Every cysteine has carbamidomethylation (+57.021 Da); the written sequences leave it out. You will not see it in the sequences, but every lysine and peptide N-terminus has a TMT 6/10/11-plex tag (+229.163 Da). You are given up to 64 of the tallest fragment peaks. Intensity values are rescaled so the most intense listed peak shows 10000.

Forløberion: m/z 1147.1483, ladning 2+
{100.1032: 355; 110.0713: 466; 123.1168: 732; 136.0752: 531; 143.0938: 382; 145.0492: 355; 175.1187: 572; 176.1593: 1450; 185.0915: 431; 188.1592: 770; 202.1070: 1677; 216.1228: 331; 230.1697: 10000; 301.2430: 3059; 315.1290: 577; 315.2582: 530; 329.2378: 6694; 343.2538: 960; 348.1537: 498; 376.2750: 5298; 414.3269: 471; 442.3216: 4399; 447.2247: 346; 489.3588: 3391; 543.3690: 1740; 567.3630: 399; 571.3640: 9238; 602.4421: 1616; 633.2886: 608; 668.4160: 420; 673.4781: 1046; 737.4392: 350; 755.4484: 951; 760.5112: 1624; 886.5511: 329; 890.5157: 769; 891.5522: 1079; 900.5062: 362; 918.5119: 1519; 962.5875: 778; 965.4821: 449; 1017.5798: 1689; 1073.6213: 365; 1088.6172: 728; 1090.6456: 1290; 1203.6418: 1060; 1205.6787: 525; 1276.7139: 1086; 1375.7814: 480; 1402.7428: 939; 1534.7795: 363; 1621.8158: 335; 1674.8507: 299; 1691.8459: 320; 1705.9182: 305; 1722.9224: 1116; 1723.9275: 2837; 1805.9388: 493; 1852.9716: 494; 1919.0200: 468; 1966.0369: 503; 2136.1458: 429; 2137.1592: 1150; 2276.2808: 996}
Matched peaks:
376.28  y1 +K
489.36  y2 +L
602.44  y3 +I
673.48  y4 +A
760.51  y5 +S
891.55  y6 +M
962.59  y7 +A
1090.65  y8 +Q
1205.68  y9 +D
1276.71  y10 +A
1375.78  y11 +V
1722.92  y14 +PSY
329.24  b1 +V
442.32  b2 +L
571.36  b3 +E
668.42  b4 +P
755.45  b5 +S
918.51  b6 +Y
1017.58  b7 +V
1088.62  b8 +A
1203.64  b9 +D
1402.74  b11 +QA
1691.85  b14 +MSA
1073.62  y8-NH3
737.44  b5-H2O
900.51  b6-H2O
301.24  a1
414.33  a2
543.37  a3
890.52  a6
185.09  int PS
315.13  int ADQ
348.15  int PSY
447.22  int PSYV
633.29  int PSYVAD
136.08  Imm-Y
230.17  tag ion
Sequence: VLEPSYVADQAMSAILK (confidence 99%)
Modified residues: only the fixed ones
Chemical formula: C98[13C]8H175N21[15N]2O30S
Precursor mass error: +0.7 ppm
Bond coverage: 16 of 16
From protein: Short-chain dehydrogenase/reductase 3 (NEMVEDRAFT_v1g109498, A7S945)
Organism: Nematostella vectensis

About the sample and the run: Species of origin: Nematostella vectensis. Experimental condition: material: decellularized mesoglea (extracellular matrix). For digestion, trypsin was used. Recorded on Q Exactive.